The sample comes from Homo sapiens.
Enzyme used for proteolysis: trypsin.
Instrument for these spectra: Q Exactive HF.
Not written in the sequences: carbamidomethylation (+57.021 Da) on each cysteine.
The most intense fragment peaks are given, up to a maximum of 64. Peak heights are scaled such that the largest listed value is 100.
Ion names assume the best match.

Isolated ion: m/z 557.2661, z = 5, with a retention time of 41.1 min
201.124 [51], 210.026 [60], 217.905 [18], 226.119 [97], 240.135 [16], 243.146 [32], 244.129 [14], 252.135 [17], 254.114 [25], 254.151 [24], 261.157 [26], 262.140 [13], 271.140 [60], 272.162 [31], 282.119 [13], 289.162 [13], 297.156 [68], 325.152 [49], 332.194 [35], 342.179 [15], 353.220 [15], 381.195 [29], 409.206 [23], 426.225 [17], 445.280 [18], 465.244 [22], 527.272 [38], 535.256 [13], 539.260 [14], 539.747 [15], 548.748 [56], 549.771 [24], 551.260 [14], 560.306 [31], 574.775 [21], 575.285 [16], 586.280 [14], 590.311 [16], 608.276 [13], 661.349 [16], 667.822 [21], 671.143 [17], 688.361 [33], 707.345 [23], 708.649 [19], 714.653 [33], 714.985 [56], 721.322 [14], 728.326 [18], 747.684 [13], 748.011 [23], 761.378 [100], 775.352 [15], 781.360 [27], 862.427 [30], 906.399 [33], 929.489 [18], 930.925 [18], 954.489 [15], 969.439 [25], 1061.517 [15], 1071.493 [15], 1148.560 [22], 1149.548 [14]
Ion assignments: 761.378 [y6+], 226.119 [int(VSG-H2O)], 271.140 [b3+], 714.985 [y18+++ isotope], 325.152 [b4-NH3+], 527.272 [y4+], 714.653 [y18+++], 243.146 [a3+], 272.162 [int(AVT)], 862.427 [y7+], 381.195 [y6++], 781.360 [y20+++], 254.114 [b3-NH3+], 254.151 [int(AVT-H2O)], 1148.560 [y10+], 667.822 [y11++], 574.775 [y10++], 930.925 [y15++], 426.225 [y3+], 1071.493 [y18++], 342.179 [b4+], 1061.517 [y9+], 244.129 [int(VSG)], 747.684 [y19+++], 282.119 [int(SGH)], 289.162 [y2+]
Hits:
1. GNVAVTVSGHTCQHWSAQTPHTHNR, probability 99%
Modifications: only the fixed ones
Calculated mass: 2781.2902 Da
Error: +1.4 ppm
Intensity explained: 48%
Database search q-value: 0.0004
From protein: Plasminogen (PLG, P00747)
Position in protein: 285-309
Protein's organism: Homo sapiens
Measured neutral mass: 2781.294 Da